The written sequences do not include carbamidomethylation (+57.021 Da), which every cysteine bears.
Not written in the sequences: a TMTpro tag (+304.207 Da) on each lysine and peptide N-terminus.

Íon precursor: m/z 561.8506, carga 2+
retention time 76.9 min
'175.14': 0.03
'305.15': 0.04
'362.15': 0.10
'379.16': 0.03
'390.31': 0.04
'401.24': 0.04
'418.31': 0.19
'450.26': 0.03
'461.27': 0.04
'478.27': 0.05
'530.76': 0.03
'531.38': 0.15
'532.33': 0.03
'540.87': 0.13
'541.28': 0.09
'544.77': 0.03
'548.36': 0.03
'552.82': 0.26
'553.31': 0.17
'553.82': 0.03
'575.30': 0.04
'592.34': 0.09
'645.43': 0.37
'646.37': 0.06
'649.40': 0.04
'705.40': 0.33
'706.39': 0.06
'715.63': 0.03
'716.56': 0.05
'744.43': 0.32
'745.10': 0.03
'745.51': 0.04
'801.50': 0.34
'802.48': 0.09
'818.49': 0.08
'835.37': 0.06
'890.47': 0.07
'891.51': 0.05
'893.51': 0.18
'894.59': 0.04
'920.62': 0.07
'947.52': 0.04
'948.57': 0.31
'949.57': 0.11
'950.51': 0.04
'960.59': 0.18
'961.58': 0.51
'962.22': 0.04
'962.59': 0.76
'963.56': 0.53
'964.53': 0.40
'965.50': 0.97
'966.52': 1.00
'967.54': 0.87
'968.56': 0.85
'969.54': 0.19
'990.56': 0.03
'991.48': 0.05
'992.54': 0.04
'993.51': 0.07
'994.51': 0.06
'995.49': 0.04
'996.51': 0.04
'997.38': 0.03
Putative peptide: LLNVGFR
Certainty: confident, 99%
Mods: only the fixed ones; Chemical formula: C46[13C]7H88N12[15N]2O12; Calculated mass: 1121.6882 Da; Backbone bonds with an ion: 6 of 6; Measured neutral mass: 1121.687 Da
Peaks accounted for: 645.43: b(3), 801.50: b(5), 705.40: y(6), 744.43: b(4), 948.57: b(6), 552.82: p-H2O²⁺, 418.31: b(1), 531.38: b(2), 949.57: b(6) 13C, 362.15: y(3)-NH3, 802.48: b(5) 13C, 592.34: y(5), 920.62: a(6), 706.39: y(6) 13C, 646.37: b(3) 13C, 478.27: y(4), 575.30: y(5)-NH3, 305.15: y(2)-NH3, 390.31: a(1), 461.27: y(4)-NH3, 532.33: b(2) 13C, 379.16: y(3), 175.14: y(1)

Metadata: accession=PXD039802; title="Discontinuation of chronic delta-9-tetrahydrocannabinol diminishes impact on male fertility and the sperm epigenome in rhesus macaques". The sample analysed here came from Macaca mulatta. The sample: run type: fraction series; material: seminal fluid; mixed conditions: pre-THC, moderate THC, heavy THC and post-discontinuation samples plus pooled reference. The digesting enzyme was trypsin. MS instrument: Orbitrap Fusion. Expect fragment mass errors of up to 0.5 m/z.